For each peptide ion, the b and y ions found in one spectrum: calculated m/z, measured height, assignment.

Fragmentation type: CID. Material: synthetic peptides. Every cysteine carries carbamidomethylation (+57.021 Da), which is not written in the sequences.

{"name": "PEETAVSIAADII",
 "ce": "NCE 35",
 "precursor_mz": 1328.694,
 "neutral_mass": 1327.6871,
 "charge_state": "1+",
 "mz": [457.1929,528.2300,627.2985,702.4033,714.3304,827.4146,898.4517,969.4888,973.5565,1084.5157,1102.5990,1197.5997,1231.6416],
 "i": [13,63,247,20,65,108,113,118,12,1000,9,777,8],
 "label": ["b4","b5","b6","y7","b7","b8","b9","b10","y10","b11","y11","b12","y12"]}

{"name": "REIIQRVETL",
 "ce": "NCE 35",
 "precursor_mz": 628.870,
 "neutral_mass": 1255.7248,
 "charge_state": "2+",
 "mz": [233.1496,286.1510,309.1845,320.6925,362.1922,373.2138,398.7430,399.2350,429.7558,448.2773,461.2606,486.2979,512.3191,512.7985,563.3224,617.3617,640.3777,745.4203,796.4788,858.5043,895.5472,971.5884,1100.6310,1125.6375],
 "i": [83,90,1,19,12,12,380,380,8,113,4,8,173,1000,449,44,146,62,25,113,3,232,173,9],
 "label": ["y2","b2","y5++","b5++","y3","y6++","b6++","b3","y7++","b7++","y4","y8++","b4","b8++","b9++","y5","b5","y6","b6","y7","b7","y8","y9","b9"]}

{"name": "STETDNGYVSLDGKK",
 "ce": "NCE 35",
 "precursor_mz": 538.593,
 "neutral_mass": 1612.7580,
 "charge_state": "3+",
 "mz": [147.1128,166.6183,189.0870,275.2078,280.6738,318.1296,324.1898,332.2292,373.7240,419.1772,447.2562,455.2556,483.7664,534.2042,540.7878,560.3402,598.3013,647.3723,648.8251,705.2686,713.3464,734.3336,746.4407,763.8703,868.3319,909.5040,966.5255,967.4003,1080.5684,1195.5953,1282.5433,1339.5648],
 "i": [1,1,88,1,2,13,19,19,34,11,22,8,18,5,13,15,115,93,354,32,1000,11,59,30,2,2,1,2,1,1,1,1],
 "label": ["y1","y3++","b2","y2","y5++","b3","y6++","y3","y7++","b4","y4","y8++","y9++","b5","y10++","y5","y11++","y6","y12++","b7","y13++","b14++","y7","y14++","b8","y8","y9","b9","y10","y11","b12","b13"]}

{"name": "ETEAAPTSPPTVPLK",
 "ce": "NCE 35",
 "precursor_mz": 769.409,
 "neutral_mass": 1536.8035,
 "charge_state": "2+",
 "mz": [231.0975,260.1969,357.2496,360.1401,376.2393,419.7553,431.1772,456.3181,470.2791,502.2144,518.8055,554.3240,557.3657,599.2672,654.4185,700.3148,704.8878,751.4713,787.3469,838.5033,884.3996,939.5510,981.4524,1036.6038,1082.5000,1107.6409,1178.6780,1181.5685,1278.6212,1307.7206,1391.7053,1408.7682],
 "i": [6,2,157,8,1,1,18,16,1,179,30,15,4,4,24,13,1,229,41,47,2,15,1,1000,7,79,30,142,1,3,9,1],
 "label": ["b2","y2","y3","b3","y7++","y8++","b4","y4","y9++","b5","y10++","y11++","y5","b6","y6","b7","y14++","y7","b8","y8","b9","y9","b10","y10","b11","y11","y12","b12","b13","y13","b14","y14"]}